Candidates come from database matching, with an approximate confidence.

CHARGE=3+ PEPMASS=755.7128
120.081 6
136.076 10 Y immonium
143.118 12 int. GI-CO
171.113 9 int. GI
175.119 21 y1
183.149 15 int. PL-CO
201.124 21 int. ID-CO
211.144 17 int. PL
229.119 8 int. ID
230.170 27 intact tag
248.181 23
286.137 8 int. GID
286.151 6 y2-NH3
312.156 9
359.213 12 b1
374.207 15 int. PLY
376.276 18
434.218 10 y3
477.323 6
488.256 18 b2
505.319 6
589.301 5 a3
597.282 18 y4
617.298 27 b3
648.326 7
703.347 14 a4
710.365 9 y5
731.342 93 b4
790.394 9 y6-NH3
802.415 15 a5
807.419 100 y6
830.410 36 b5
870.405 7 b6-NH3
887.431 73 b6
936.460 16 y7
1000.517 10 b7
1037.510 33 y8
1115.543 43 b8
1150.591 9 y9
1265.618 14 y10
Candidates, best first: {"(tmt)-EEENVGIDITEPLYMQR": "firm, 99%"}
Backbone bonds with an ion: 15 of 16; Protein match: DNA replication licensing factor MCM4 (MCM4, P33991); Protein positions: 180-196; Precursor neutral mass: 2264.117 Da; Order taken from the database: M15-Q16

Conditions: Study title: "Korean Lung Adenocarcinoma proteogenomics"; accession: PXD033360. In terms of species, the sample is from Homo sapiens. Experimental condition: material: lung tissue; clinical group: never-smoker lung adenocarcinoma without EGFR or ALK alteration; extract: tryptic peptides, high-pH reversed-phase fraction, global proteome; fraction: 11. Proteolysis: trypsin. Run on Q Exactive, fragmented with HCD.